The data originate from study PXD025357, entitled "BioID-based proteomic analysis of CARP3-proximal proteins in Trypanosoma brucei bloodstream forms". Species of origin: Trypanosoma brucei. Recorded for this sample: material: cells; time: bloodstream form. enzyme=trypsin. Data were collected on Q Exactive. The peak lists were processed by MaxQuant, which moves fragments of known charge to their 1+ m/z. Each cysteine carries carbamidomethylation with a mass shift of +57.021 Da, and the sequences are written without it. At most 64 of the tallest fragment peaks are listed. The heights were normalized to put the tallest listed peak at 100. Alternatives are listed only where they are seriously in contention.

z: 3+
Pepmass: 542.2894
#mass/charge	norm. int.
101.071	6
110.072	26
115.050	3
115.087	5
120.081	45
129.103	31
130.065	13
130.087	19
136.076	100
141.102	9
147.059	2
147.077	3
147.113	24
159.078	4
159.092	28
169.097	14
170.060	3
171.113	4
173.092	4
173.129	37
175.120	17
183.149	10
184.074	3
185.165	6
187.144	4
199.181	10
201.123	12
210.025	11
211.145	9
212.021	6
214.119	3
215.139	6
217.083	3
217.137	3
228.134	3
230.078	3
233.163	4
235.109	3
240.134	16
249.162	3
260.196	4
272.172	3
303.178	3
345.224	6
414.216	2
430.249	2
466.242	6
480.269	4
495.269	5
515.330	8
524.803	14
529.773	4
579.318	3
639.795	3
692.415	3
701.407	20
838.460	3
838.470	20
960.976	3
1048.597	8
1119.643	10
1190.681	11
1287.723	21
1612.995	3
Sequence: SSYPAAPLHWAVLGR (confidence 99%)
Modifications: none
Theoretical neutral mass: 1623.8522 Da
Precursor mass error: -3.6 ppm
Matched intensity: 52%
Cleavages seen: 9 of 14
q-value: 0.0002
Source protein: Ankyrin repeat protein (Tb10.406.0270, Q389R5)
Protein's organism: Trypanosoma brucei
Interpreted peaks:
175.120  y1+
345.224  y3+
515.330  y5+
701.407  y6+
838.470  y7+
1048.597  y9+
524.803  y9++
1119.643  y10+
1190.681  y11+
1287.723  y12+
147.077  a2+
141.102  internal PA-CO
169.097  internal PA
171.113  internal AV
183.149  internal PL-CO
211.145  internal PL
240.134  internal PAA
110.072  H immonium
136.076  Y immonium
159.092  W immonium